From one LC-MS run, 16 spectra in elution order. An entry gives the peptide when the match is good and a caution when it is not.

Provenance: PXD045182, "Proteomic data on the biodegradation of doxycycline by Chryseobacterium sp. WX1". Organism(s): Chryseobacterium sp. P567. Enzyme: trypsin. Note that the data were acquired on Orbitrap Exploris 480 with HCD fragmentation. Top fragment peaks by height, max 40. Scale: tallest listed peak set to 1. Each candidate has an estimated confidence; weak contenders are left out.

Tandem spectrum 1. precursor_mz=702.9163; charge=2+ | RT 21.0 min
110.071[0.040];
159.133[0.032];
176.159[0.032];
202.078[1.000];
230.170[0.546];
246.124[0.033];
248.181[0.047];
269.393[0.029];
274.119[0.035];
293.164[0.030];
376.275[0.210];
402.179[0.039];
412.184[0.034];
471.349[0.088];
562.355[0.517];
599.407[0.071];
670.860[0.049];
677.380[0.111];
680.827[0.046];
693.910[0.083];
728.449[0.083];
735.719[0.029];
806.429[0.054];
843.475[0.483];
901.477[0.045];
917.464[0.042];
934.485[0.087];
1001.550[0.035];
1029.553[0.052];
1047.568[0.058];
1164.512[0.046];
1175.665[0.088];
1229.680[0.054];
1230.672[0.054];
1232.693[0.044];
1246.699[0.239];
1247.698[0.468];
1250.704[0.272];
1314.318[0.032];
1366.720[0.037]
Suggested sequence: K[TMT6plex]LQEDWK[TMT6plex], probability 70%; else [TMT6plex]-KLQEDWK[TMT6plex], probability 25%
Measured neutral mass: 1403.818 Da
Annotation (best match): 376.275 y1, 562.355 y2, 677.380 y3, 806.429 y4, 934.485 y5, 1047.568 y6, 471.349 b2, 599.407 b3, 728.449 b4, 843.475 b5, 1029.553 b6, 917.464 y5-17, 693.910 parent-18^2, 230.170 intact tag

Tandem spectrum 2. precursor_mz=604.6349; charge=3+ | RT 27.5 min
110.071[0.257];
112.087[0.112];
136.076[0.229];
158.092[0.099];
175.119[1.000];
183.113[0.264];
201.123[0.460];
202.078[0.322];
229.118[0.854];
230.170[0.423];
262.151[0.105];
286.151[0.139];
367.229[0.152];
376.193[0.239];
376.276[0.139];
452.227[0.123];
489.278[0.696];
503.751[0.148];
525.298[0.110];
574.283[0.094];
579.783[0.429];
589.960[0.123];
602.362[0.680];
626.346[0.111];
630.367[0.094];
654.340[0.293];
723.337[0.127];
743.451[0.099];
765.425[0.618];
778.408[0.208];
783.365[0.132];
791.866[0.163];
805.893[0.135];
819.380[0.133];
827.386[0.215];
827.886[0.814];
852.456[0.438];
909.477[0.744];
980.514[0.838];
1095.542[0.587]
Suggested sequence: not identified
Measured neutral mass: 1810.883 Da

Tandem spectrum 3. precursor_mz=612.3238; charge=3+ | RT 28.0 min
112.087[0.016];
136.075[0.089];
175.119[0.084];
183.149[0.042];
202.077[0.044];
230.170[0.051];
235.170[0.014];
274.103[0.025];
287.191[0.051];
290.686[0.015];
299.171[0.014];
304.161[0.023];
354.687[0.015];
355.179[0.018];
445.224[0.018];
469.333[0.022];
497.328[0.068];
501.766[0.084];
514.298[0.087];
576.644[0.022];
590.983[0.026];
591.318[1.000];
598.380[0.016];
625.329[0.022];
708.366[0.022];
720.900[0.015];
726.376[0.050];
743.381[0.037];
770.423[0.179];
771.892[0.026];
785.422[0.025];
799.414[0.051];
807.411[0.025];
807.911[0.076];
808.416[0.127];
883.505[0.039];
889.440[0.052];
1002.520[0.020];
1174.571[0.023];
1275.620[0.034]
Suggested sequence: [TMT6plex]-GPITGELYEMPLER isolated at M+1, probability 65%
Measured neutral mass: 1833.950 Da (M+1 peak)
Annotation: 175.119 y1, 304.161 y2, 514.298 y4, 287.191 b1, 497.328 b3, 598.380 b4, 469.333 a3, 112.087 immonium R-17, 136.075 immonium Y, 230.170 intact tag

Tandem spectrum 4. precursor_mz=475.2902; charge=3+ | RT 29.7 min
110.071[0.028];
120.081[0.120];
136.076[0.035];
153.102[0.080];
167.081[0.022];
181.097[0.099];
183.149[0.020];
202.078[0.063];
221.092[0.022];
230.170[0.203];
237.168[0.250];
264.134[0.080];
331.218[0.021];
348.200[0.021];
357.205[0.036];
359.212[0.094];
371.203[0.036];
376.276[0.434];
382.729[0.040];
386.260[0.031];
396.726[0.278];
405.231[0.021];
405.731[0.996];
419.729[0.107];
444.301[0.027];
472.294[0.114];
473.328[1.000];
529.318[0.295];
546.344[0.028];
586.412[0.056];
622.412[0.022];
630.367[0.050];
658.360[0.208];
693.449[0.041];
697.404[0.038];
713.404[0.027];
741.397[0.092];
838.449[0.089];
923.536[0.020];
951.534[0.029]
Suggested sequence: [TMT6plex]-ELGET[Dehydrated]PLPK[TMT6plex], probability 90%
Mods: a TMT 6/10/11-plex tag on the N-terminus, dehydration on T5 and a TMT 6/10/11-plex tag on K9
Backbone bonds with an ion: 8 of 8
Measured neutral mass: 1422.849 Da
Annotation: 376.276 y1, 473.328 y2, 237.168 y2^2, 586.412 y3, 359.212 b1, 472.294 b2, 529.318 b3, 658.360 b4, 741.397 b5, 838.449 b6, 951.534 b7, 331.218 a1, 444.301 a2, 630.367 a4, 713.404 a5, 923.536 a7, 153.102 internal-T[Dehydrated]P-28, 181.097 internal-T[Dehydrated]P, 230.170 intact tag

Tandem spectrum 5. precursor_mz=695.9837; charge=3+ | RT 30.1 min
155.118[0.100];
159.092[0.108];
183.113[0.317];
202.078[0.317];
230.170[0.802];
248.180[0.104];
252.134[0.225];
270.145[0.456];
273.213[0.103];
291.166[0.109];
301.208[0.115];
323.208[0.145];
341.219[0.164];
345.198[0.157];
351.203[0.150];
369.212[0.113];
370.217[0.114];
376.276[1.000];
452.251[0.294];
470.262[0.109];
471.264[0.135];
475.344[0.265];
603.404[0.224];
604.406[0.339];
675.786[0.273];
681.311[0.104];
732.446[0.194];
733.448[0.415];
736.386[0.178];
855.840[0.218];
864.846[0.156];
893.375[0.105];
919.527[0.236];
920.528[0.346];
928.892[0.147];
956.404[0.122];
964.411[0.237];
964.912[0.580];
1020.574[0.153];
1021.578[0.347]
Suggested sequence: [TMT6plex]-AC[Carbamidomethyl]STGAMTFGDMNDK[TMT6plex] + a sodium ion in place of a proton (+21.982 Da) (site open), probability 35%
Measured neutral mass: 2084.929 Da
Annotation: 376.276 y1, 736.386 y4, 893.375 y14^2, 301.208 b1, 273.213 a1, 230.170 intact tag

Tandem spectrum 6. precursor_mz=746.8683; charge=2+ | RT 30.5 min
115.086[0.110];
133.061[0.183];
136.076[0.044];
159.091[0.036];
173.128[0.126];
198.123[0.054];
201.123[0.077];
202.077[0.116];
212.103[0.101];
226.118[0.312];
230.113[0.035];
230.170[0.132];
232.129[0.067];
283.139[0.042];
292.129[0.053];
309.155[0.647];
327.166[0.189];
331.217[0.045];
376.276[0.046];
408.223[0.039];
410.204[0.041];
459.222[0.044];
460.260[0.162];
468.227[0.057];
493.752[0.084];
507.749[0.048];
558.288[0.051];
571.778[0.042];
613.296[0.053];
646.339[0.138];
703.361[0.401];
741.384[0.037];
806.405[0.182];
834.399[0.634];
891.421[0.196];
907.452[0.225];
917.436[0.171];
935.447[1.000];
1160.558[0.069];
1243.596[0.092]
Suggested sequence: [TMT6plex]-TEWGMTPQTVN, probability 99%
Mods: a TMT 6/10/11-plex tag on the N-terminus
Backbone bonds with an ion: 9 of 10
Measured neutral mass: 1491.722 Da
Annotation: 133.061 y1, 232.129 y2, 558.288 y5, 331.217 b1, 460.260 b2, 646.339 b3, 703.361 b4, 834.399 b5, 935.447 b6, 1160.558 b8, 917.436 b6-18, 1243.596 b9-18, 806.405 a5, 907.452 a6, 173.128 internal-TV-28, 198.123 internal-PQ-28, 201.123 internal-TV, 212.103 internal-QT-18, 226.118 internal-PQ, 230.113 internal-QT, 309.155 internal-TPQ-18, 327.166 internal-TPQ, 159.091 immonium W, 230.170 intact tag

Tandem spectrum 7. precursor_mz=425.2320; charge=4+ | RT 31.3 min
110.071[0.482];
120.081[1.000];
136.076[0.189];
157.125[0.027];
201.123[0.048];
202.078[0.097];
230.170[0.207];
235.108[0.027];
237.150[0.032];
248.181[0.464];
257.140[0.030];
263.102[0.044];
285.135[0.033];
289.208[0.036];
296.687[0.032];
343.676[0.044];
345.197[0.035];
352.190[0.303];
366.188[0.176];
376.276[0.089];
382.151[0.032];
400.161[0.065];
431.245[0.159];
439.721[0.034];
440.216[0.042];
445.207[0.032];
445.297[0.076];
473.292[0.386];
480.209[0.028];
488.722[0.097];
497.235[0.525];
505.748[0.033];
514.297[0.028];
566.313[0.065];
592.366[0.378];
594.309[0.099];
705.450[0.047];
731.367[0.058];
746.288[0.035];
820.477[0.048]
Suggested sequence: [TMT6plex]-NSYHFDIFS[Dehydrated]K[TMT6plex], probability 90%
Mods: a TMT 6/10/11-plex tag on the N-terminus, dehydration on S9 and a TMT 6/10/11-plex tag on K10
Backbone bonds with an ion: 8 of 9
Measured neutral mass: 1696.899 Da
Annotation: 376.276 y1, 445.297 y2, 592.366 y3, 296.687 y3^2, 705.450 y4, 820.477 y5, 431.245 b2, 594.309 b3, 731.367 b4, 366.188 b4^2, 439.721 b5^2, 497.235 b6^2, 488.722 b6-17^2, 566.313 a3, 235.108 internal-FD-28, 257.140 internal-HF-28, 263.102 internal-FD, 285.135 internal-HF, 400.161 internal-HFD, 445.207 internal-DIFS[Dehydrated], 110.071 immonium H, 120.081 immonium F, 136.076 immonium Y, 230.170 intact tag

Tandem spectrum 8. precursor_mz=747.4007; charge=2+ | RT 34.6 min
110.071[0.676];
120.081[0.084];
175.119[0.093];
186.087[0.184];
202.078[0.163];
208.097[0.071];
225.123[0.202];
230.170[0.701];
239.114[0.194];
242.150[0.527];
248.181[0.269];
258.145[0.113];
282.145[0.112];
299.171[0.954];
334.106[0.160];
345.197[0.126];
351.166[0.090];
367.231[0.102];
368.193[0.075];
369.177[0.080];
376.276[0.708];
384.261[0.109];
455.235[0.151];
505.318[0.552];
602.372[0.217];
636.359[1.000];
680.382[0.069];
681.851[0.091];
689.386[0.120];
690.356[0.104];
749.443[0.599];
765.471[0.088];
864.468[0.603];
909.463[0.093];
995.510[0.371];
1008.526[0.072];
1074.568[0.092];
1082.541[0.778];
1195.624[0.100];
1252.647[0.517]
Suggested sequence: IQGLSMDIMEK[TMT6plex], probability 99%
Mods: a TMT 6/10/11-plex tag on K11
Backbone bonds with an ion: 9 of 10
Measured neutral mass: 1492.787 Da
Annotation: 376.276 y1, 505.318 y2, 636.359 y3, 749.443 y4, 864.468 y5, 995.510 y6, 1082.541 y7, 1195.624 y8, 1252.647 y9, 242.150 b2, 299.171 b3, 681.851 y10-18^2, 225.123 b2-17, 282.145 b3-17, 186.087 internal-QG, 258.145 internal-GLS, 334.106 internal-SMD, 230.170 intact tag

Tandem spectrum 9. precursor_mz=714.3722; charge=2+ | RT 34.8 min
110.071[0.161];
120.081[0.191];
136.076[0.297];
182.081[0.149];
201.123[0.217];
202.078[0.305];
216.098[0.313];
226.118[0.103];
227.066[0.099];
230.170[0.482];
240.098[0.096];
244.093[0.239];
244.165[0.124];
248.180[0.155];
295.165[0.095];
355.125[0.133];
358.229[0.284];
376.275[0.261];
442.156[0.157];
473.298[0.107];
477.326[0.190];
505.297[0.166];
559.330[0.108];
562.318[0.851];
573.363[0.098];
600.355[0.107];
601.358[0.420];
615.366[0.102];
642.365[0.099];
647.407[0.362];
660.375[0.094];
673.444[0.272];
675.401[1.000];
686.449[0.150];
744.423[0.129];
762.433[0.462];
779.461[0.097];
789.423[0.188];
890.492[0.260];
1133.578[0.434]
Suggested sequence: [TMT6plex]-QFGISQQDLY, probability 99%
Mods: a TMT 6/10/11-plex tag on the N-terminus
Backbone bonds with an ion: 8 of 9
Protein: LysM peptidoglycan-binding domain-containing protein (EU348_17210, A0A411DU55)
Measured neutral mass: 1426.730 Da
Annotation: 182.081 y1, 295.165 y2, 358.229 b1, 505.297 b2, 562.318 b3, 675.401 b4, 762.433 b5, 890.492 b6, 1133.578 b8, 744.423 b5-18, 647.407 a4, 201.123 internal-IS, 216.098 internal-SQ, 244.093 internal-QD, 120.081 immonium F, 136.076 immonium Y, 230.170 intact tag

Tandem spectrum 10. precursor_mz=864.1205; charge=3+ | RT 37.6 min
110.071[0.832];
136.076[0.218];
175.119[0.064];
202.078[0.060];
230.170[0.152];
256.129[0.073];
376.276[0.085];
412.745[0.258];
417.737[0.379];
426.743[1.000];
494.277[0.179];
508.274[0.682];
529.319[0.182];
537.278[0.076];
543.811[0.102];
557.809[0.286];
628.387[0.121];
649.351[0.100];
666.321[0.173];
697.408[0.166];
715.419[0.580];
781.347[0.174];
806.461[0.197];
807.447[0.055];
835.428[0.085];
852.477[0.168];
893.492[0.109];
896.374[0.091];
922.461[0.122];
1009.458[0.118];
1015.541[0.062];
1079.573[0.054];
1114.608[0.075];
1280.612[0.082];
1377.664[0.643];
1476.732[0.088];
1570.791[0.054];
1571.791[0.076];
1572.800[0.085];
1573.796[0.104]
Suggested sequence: [TMT6plex]-IADVSHYVVPGTILDDEAYQR, probability 99%
Mods: a TMT 6/10/11-plex tag on the N-terminus
Backbone bonds with an ion: 14 of 20
Measured neutral mass: 2589.340 Da
Annotation: 175.119 y1, 537.278 y4, 666.321 y5, 781.347 y6, 896.374 y7, 1009.458 y8, 1280.612 y11, 1377.664 y12, 1476.732 y13, 529.319 b3, 628.387 b4, 715.419 b5, 852.477 b6, 426.743 b6^2, 1015.541 b7, 508.274 b7^2, 1114.608 b8, 557.809 b8^2, 697.408 b5-18, 417.737 b6-18^2, 256.129 internal-PGT, 110.071 immonium H, 136.076 immonium Y, 230.170 intact tag

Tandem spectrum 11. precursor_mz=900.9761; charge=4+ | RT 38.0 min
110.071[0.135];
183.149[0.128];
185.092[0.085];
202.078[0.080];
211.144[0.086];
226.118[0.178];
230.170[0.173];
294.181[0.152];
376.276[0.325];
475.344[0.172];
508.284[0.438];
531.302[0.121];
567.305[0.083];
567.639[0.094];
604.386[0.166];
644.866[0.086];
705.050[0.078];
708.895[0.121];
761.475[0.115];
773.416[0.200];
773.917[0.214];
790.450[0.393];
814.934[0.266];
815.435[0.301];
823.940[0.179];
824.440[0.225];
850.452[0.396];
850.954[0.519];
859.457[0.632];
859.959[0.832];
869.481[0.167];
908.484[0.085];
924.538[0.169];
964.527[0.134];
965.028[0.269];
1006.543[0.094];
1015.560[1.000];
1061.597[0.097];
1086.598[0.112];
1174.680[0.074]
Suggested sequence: [TMT6plex]-IAAYIYHINQETAPITTAQGGAAPQGEEVK[TMT6plex] isolated at M+1, probability 90%
Mods: a TMT 6/10/11-plex tag on the N-terminus and a TMT 6/10/11-plex tag on K30
Backbone bonds with an ion: 16 of 29
Measured neutral mass: 3599.875 Da (M+1 peak)
Annotation: 376.276 y1, 475.344 y2, 604.386 y3, 790.450 y5, 1015.560 y7, 508.284 y7^2, 1086.598 y8, 761.475 b5, 924.538 b6, 1061.597 b7, 531.302 b7^2, 1174.680 b8, 644.866 b9^2, 708.895 b10^2, 773.416 b11^2, 823.940 b12^2, 859.457 b13^2, 964.527 b15^2, 294.181 y3-17^2, 814.934 b12-18^2, 850.452 b13-18^2, 1006.543 b16-17^2, 183.149 internal-PI-28, 211.144 internal-PI, 226.118 internal-PQ, 110.071 immonium H, 230.170 intact tag, 773.917 b11^2 iso1, 815.435 b12-18^2 iso1, 824.440 b12^2 iso1, 850.954 b13-18^2 iso1, 859.959 b13^2 iso1, 965.028 b15^2 iso1

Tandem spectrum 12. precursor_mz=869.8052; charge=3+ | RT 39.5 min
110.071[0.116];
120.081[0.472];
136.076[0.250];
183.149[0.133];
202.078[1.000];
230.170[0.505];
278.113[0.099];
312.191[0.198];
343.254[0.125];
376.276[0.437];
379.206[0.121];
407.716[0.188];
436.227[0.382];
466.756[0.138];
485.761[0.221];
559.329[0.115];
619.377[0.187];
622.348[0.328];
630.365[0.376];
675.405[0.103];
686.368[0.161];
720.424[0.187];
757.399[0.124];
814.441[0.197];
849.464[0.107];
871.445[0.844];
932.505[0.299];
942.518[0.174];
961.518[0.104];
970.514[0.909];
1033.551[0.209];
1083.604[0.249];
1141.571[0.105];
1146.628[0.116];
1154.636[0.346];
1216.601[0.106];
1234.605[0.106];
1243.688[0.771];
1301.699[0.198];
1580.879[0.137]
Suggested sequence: [TMT6plex]-GDLGNAGGVIAFPLMTETAWK[TMT6plex] isolated at M+1, probability 90%
Mods: a TMT 6/10/11-plex tag on the N-terminus and a TMT 6/10/11-plex tag on K21
Backbone bonds with an ion: 8 of 20
Measured neutral mass: 2606.394 Da (M+1 peak)
Annotation: 376.276 y1, 686.368 b5, 757.399 b6, 871.445 b8, 970.514 b9, 1083.604 b10, 1154.636 b11, 1301.699 b12, 942.518 a9, 120.081 immonium F, 230.170 intact tag

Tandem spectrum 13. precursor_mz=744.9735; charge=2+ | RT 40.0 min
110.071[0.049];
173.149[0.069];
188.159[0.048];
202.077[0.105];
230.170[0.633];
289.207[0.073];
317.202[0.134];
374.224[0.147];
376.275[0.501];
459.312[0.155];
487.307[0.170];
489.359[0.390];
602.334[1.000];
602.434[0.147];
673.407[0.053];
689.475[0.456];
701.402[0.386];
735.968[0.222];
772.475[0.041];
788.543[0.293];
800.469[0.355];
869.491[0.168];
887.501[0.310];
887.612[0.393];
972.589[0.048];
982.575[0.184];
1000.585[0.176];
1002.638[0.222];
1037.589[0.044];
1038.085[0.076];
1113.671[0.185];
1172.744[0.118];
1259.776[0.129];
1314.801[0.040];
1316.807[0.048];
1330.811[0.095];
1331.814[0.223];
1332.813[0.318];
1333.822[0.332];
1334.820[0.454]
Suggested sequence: [TMT6plex]-SGIDVVSILK[TMT6plex], probability 99%
Mods: a TMT 6/10/11-plex tag on the N-terminus and a TMT 6/10/11-plex tag on K10
Backbone bonds with an ion: 9 of 9
Measured neutral mass: 1487.932 Da
Annotation: 376.275 y1, 489.359 y2, 689.475 y4, 788.543 y5, 887.612 y6, 1002.638 y7, 1172.744 y9, 317.202 b1, 374.224 b2, 487.307 b3, 602.334 b4, 701.402 b5, 800.469 b6, 887.501 b7, 1000.585 b8, 1113.671 b9, 869.491 b7-18, 982.575 b8-18, 289.207 a1, 459.312 a3, 673.407 a5, 772.475 a6, 972.589 a8, 735.968 parent-18^2, 230.170 intact tag

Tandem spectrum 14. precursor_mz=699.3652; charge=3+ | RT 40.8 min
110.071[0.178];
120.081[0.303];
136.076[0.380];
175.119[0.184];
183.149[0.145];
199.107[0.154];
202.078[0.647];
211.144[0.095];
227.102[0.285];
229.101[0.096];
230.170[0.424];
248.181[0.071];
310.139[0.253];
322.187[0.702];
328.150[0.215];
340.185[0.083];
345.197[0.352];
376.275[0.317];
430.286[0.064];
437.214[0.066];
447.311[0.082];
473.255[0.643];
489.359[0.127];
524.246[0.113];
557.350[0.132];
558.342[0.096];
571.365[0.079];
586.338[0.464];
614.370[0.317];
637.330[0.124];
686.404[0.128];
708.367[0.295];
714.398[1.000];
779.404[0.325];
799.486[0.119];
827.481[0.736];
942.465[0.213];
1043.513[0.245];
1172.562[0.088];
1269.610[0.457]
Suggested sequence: [TMT6plex]-N[Deamidated]QIQLPETYAALSDFR, probability 98%
Mods: a TMT 6/10/11-plex tag on the N-terminus and deamidation on N1
Backbone bonds with an ion: 15 of 15
Protein: Uncharacterized protein (EU348_03465, A0A411DIS4)
Measured neutral mass: 2095.074 Da
Annotation: 175.119 y1, 322.187 y2, 437.214 y3, 524.246 y4, 637.330 y5, 708.367 y6, 779.404 y7, 942.465 y8, 1043.513 y9, 1172.562 y10, 1269.610 y11, 345.197 b1, 473.255 b2, 586.338 b3, 714.398 b4, 827.481 b5, 558.342 a3, 686.404 a4, 799.486 a5, 183.149 internal-LP-28, 199.107 internal-PE-28, 211.144 internal-LP, 227.102 internal-PE, 310.139 internal-PET-18, 328.150 internal-PET, 340.185 internal-LPE, 120.081 immonium F, 136.076 immonium Y, 230.170 intact tag

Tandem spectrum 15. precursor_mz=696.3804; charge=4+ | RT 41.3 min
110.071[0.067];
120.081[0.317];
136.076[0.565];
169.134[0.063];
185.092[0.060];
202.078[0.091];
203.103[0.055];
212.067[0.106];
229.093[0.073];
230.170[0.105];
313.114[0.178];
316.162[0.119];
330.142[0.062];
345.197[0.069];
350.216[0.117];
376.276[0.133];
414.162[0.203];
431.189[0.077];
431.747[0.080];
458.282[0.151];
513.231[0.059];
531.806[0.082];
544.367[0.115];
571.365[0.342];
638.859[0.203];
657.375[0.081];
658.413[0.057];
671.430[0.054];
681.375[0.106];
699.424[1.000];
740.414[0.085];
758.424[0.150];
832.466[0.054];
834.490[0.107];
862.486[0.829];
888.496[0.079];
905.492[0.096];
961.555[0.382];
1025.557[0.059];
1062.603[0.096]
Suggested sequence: [TMT6plex]-VVNN[Deamidated]TFVDPVTDILHTENPAK[TMT6plex], probability 50%; else [TMT6plex]-VVN[Deamidated]NTFVDPVTDILHTENPAK[TMT6plex], probability 40%
Protein: Phosphoribosylformylglycinamidine synthase (EU348_03130, A0A411DIW3)
Measured neutral mass: 2781.492 Da
Annotation (best match): 376.276 y1, 544.367 y3, 658.413 y4, 888.496 y6, 1025.557 y7, 832.466 y13^2, 657.375 b4, 758.424 b5, 905.492 b6, 740.414 b5-18, 110.071 immonium H, 120.081 immonium F, 230.170 intact tag

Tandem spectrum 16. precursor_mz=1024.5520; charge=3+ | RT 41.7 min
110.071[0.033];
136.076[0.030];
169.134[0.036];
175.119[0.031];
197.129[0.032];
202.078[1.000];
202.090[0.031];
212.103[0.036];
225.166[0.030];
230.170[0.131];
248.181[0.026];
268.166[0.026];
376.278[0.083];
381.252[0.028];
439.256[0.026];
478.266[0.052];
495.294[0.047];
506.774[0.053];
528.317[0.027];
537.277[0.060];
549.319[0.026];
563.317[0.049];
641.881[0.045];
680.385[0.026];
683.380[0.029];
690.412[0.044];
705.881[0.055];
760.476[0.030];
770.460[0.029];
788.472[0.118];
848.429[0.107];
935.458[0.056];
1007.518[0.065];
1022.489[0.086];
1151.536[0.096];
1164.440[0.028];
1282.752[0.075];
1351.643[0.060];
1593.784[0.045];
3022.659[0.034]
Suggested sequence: ETSLK[TMT6plex]PGIINPVLESIESSPVDQAYR, probability 90%
Mods: a TMT 6/10/11-plex tag on K5
Backbone bonds with an ion: 12 of 25
Protein: tRNA uridine 5-carboxymethylaminomethyl modification enzyme MnmG (mnmG, A0A411DS71)
Measured neutral mass: 3070.634 Da
Annotation: 175.119 y1, 537.277 y4, 848.429 y7, 935.458 y8, 1022.489 y9, 1151.536 y10, 1351.643 y12, 1593.784 y14, 788.472 b5, 528.317 b8^2, 1282.752 b10, 641.881 b10^2, 690.412 b11^2, 770.460 b5-18, 760.476 a5, 268.166 internal-PGI, 381.252 internal-PGII, 439.256 internal-PVLE, 495.294 internal-PGIIN, 136.076 immonium Y, 230.170 intact tag